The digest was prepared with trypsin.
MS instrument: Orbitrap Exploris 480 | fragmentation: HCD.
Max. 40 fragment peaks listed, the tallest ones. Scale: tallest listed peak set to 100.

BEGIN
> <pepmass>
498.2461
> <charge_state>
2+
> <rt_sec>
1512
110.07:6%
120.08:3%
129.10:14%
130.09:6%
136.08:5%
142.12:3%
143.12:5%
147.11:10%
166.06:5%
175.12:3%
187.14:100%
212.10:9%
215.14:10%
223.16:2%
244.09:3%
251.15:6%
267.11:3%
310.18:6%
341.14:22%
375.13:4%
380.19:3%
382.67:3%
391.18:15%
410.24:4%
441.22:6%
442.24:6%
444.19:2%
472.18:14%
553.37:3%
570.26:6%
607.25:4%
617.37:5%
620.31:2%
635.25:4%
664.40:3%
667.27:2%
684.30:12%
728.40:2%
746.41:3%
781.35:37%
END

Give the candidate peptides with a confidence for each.
TLPNEMYK (almost certain, 99%)

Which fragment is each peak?
187.14 -> a2; 781.35 -> y6; 341.14 -> int. PNE; 391.18 -> y6++; 129.10 -> y1-H2O; 472.18 -> int. PNEM; 684.30 -> y5; 215.14 -> b2; 147.11 -> y1; 212.10 -> int. PN; 310.18 -> y2; 130.09 -> y1-NH3; 441.22 -> y3; 570.26 -> y4; 136.08 -> imm Y; 635.25 -> int. PNEMY; 375.13 -> int. NEM; 244.09 -> int. NE; 382.67 -> y6-NH3++; 667.27 -> y5-NH3

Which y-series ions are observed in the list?
y1, y2, y3, y4, y5 and y6.

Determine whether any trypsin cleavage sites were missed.
No site was missed.

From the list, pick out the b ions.
b2.

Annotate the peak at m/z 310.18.
mz=310.18; ion=y2; description=the last 2 residues (YK), charge 1+